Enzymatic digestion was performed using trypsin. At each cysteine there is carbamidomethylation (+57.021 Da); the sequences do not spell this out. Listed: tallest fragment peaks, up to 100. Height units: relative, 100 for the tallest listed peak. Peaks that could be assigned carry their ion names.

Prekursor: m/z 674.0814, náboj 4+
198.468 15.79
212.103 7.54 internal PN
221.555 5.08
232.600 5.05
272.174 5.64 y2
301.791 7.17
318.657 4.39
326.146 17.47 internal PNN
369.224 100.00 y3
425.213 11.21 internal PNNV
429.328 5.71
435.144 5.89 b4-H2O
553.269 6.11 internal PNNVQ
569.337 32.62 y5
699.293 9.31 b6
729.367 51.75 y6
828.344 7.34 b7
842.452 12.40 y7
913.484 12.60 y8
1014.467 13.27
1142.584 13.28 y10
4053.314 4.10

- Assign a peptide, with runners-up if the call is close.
  N(deam)SSYFVEWIPNNVQTALCSIPPR (confidence 85%) / something unlisted (confidence 15%)

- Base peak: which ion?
  The ion y3 gives the peak at m/z 369.224; it corresponds to the last 3 residues (PPR), charge 1+.